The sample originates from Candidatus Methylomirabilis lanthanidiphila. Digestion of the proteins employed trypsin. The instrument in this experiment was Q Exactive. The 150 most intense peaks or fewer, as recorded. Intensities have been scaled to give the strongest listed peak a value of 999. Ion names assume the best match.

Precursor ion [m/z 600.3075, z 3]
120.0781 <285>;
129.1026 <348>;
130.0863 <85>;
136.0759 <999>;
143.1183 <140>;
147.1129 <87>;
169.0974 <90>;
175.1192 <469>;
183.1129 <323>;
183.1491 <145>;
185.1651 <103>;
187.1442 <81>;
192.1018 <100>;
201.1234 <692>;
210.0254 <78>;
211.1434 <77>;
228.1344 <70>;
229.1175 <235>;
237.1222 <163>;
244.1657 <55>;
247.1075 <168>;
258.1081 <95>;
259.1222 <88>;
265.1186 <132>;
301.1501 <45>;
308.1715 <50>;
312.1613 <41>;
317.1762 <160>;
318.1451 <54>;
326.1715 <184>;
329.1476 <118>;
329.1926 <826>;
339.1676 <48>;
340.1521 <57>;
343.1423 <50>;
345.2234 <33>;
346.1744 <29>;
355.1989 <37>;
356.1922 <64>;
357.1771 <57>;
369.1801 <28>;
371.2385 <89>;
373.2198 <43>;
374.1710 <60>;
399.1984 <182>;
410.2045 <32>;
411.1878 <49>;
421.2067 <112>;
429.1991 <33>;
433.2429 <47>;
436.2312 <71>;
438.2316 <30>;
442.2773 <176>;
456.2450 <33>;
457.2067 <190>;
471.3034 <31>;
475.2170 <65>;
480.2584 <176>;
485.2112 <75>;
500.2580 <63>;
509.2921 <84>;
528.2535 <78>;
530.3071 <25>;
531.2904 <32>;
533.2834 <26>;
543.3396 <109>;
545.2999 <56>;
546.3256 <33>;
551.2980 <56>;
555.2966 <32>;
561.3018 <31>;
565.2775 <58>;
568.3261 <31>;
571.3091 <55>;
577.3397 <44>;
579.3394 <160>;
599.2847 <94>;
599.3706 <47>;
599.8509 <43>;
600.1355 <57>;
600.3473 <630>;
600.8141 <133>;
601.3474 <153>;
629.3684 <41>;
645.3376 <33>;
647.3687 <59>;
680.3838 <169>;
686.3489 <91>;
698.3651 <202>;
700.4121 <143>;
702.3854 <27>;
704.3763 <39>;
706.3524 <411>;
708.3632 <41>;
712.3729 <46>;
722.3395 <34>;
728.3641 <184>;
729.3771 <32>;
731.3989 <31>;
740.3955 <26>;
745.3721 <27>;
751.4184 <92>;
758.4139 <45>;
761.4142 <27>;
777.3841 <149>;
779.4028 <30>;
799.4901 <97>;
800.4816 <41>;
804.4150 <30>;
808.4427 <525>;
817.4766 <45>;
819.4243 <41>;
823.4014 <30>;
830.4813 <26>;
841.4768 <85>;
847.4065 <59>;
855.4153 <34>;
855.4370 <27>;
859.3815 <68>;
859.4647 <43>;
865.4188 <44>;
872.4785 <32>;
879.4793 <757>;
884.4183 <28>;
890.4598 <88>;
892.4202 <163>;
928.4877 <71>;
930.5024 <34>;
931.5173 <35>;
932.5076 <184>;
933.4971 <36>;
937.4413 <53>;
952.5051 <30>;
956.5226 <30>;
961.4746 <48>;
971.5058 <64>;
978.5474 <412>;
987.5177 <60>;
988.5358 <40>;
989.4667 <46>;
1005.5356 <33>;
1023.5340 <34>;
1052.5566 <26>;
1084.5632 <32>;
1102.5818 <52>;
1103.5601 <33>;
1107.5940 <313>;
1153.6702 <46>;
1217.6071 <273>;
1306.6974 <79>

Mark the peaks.
175.1192 y1 +R | 329.1926 y3 +PG | 442.2773 y4 +I | 579.3394 y5 +H | 680.3838 y6 +T | 751.4184 y7 +A | 808.4427 y8 +G | 879.4793 y9 +A | 978.5474 y10 +V | 1107.5940 y11 +E | 1306.6974 y13 +AQ | 704.3763 y14(2+) +T | 229.1175 b2 +EV | 545.2999 y11-H2O(2+) | 645.3376 y13-NH3(2+) | 777.3841 y15-NH3(2+) | 374.1710 b3-H2O | 475.2170 b4-H2O | 201.1234 a2 | 183.1491 int. IP-CO | 211.1434 int. IP | 228.1344 int. VAG | 237.1222 int. YT-CO | 247.1075 int. YT-H2O | 258.1081 int. QE | 265.1186 int. YT | 301.1501 int. TAQ | 329.1476 int. AQE | 339.1676 int. QEV-H2O | 357.1771 int. QEV | 136.0759 Imm-Y

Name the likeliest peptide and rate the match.
EVYTAQEVAGATHIPGR, 0.99

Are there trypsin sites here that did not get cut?
None were missed.

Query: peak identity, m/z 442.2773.
The ion y4 gives the peak at m/z 442.2773; it corresponds to the last 4 residues (IPGR), charge 1+.

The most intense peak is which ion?
The peak at m/z 136.0759 comes from Imm-Y, that is, the immonium ion of tyrosine.